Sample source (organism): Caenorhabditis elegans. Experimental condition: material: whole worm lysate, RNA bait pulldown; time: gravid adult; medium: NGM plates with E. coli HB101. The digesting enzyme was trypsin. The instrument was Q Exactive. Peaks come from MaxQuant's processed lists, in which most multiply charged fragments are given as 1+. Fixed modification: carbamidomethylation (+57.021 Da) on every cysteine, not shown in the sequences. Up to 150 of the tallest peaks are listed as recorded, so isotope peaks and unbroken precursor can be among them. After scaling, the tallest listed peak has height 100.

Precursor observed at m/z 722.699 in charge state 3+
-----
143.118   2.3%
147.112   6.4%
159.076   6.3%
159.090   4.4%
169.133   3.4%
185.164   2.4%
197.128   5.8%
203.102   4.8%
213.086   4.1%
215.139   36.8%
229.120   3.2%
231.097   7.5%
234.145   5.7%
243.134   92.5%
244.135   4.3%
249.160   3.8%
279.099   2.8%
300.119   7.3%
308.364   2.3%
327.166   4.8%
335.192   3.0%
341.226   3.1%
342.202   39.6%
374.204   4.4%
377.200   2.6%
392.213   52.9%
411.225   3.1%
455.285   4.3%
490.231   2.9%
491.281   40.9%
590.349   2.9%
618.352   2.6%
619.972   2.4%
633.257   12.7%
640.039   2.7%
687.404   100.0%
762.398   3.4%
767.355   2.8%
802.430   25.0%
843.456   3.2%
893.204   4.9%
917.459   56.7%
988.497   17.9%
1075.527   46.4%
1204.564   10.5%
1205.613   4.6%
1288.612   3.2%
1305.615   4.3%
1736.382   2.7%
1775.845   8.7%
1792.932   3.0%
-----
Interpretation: LEVLYGSVTESADDPVVGTSK
Probability correct: 0.99
Modified residues: none
Calculated monoisotopic mass: 2165.0740 Da
Explained intensity: 87%
Precursor neutral mass: 2165.075 Da
Order not shown by the fragments: L1-E2, G6-S7
Annotation: 147.112: y1; 159.076: SA internal; 169.133: PV-CO internal; 197.128: PV internal; 203.102: TE-CO internal; 213.086: DP internal; 215.139: a2; 229.120: EV internal; 231.097: TE internal; 234.145: y2; 243.134: b2; 244.135: b2 M+1; 335.192: y3; 342.202: b3; 374.204: y4-H2O; 392.213: y4; 411.225: DPVV internal; 455.285: b4; 491.281: y5; 590.349: y6; 618.352: b5; 687.404: y7; 762.398: b7; 802.430: y8; 843.456: b8-H2O; 917.459: y9; 988.497: y10; 1075.527: y11; 1204.564: y12; 1305.615: y13